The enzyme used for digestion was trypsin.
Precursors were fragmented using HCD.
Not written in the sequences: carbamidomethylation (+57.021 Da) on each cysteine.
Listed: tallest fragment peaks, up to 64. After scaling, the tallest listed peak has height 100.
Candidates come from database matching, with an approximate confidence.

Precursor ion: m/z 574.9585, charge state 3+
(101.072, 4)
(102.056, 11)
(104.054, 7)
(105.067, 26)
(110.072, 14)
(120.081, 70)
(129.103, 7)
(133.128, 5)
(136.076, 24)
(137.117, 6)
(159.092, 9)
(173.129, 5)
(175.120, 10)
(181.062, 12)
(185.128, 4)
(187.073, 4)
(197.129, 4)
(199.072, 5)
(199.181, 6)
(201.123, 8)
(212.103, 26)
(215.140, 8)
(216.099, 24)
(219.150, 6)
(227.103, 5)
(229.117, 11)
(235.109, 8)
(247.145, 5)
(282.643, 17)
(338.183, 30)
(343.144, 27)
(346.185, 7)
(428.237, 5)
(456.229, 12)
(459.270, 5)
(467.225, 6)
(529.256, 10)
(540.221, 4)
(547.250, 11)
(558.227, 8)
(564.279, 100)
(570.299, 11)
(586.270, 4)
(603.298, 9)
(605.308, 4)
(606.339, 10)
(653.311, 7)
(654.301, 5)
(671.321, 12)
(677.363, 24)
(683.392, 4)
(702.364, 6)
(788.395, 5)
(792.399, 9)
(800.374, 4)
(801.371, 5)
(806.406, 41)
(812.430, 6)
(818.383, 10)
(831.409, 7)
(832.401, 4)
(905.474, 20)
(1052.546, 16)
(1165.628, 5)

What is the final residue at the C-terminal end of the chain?
Arginine, written R.

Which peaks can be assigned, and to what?
175.120 y1 +R | 338.183 y2 +Y | 467.225 y3 +E | 564.279 y4 +P | 282.643 y4 2+ | 677.363 y5 +I | 806.406 y6 +E | 905.474 y7 +V | 1052.546 y8 +F | 1165.628 y9 +L | 216.099 b2 +SQ | 671.321 b6 | 818.383 b7 +F | 547.250 y4-NH3 | 788.395 y6-H2O | 199.072 b2-NH3 | 540.221 b5-H2O | 653.311 b6-H2O | 800.374 b7-H2O | 201.123 internal VE-CO | 212.103 internal PN | 219.150 internal FV-CO | 227.103 internal PE | 229.117 internal VE | 247.145 internal FV | 343.144 internal PNM | 456.229 internal PNML | 603.298 internal PNMLF | 702.364 internal PNMLFV | 101.072 Imm-Q | 102.056 Imm-E | 104.054 Imm-M | 120.081 Imm-F | 136.076 Imm-Y

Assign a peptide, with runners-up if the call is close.
SQPNMLFVEIPEYR
Chance of being right: 99%

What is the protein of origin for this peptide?
Nuclear factor of activated T-cells, cytoplasmic 2 (NFATC2, Q13469), residues 633 to 646.